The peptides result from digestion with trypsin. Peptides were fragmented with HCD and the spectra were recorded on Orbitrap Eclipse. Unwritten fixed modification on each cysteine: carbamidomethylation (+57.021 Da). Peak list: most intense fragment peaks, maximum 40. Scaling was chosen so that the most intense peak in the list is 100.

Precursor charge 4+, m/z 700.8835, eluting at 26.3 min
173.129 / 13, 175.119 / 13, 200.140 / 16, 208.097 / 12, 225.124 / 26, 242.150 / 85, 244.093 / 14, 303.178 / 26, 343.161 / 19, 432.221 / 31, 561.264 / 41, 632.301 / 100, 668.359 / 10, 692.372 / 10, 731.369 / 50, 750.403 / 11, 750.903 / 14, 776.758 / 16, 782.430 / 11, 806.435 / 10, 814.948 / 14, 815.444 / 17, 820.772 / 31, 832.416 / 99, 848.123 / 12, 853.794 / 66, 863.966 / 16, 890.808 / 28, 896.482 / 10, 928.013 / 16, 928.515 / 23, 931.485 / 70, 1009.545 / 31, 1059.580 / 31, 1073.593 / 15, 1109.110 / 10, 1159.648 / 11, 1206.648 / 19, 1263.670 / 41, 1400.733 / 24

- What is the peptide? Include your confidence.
  LQVDQAKYKNLVHGFKVTVAEEGAR (confidence 99%)

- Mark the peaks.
  y1+ (175.119) | y3+ (303.178) | y4+ (432.221) | y5+ (561.264) | y6+ (632.301) | y7+ (731.369) | y8+ (832.416) | y9+ (931.485) | y10+ (1059.580) | y11+ (1206.648) | y12+ (1263.670) | y13+ (1400.733) | y14++ (750.403) | y16++ (863.966) | y17++ (928.013) | y18++ (1009.545) | y19++ (1073.593) | y20++ (1109.110) | y21+++ (782.430) | y22+++ (820.772) | y23+++ (853.794) | y24+++ (896.482) | b2+ (242.150) | b2-NH3+ (225.124) | int(AK) (200.140) | int(DQ) (244.093) | int(QVD) (343.161) | y14++ isotope (750.903) | y17++ isotope (928.515)

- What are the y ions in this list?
  y1, y3, y4, y5, y6, y7, y8, y9, y10, y11, y12, y13, y14, y16, y17, y18, y19, y20, y21, y22, y23 and y24.

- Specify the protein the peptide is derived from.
  Phosphate carrier protein, mitochondrial (Mpcp2, Q9XZE4), residues 90 to 114.

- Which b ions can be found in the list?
  b2.